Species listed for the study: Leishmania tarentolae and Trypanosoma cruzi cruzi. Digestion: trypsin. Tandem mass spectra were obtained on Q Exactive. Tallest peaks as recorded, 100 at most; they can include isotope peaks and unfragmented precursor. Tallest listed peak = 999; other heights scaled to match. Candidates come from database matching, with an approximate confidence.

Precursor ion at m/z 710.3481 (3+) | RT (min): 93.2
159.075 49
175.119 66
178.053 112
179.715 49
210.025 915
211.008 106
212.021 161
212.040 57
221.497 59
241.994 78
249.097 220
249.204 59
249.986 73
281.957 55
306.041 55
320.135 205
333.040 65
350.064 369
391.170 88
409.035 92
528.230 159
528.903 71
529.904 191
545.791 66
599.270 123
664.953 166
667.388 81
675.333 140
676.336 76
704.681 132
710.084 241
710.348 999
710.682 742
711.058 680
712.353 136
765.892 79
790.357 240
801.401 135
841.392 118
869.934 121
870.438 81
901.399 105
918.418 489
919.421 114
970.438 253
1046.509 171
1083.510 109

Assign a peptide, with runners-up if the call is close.
  (-17.03)-QHAAHALEELKQDEELER (99%)

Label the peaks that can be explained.
175.119 = y1, 675.333 = y5, 790.357 = y6, 918.418 = y7, 1046.509 = y8, 765.892 = y12²⁺, 801.401 = y13²⁺, 869.934 = y14²⁺, 249.097 = b2, 320.135 = b3, 391.170 = b4, 528.230 = b5, 599.270 = b6, 712.353 = b7, 841.392 = b8, 970.438 = b9, 1083.510 = b10, 901.399 = y7-NH3, 704.681 = p-NH3³⁺, 710.348 = p³⁺, 676.336 = y5 isotope, 710.682 = p³⁺ isotope, 870.438 = y14²⁺ isotope, 919.421 = y7 isotope

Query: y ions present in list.
y1, y5, y6, y7, y8, y12, y13 and y14.

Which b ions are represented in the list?
b2, b3, b4, b5, b6, b7, b8, b9 and b10.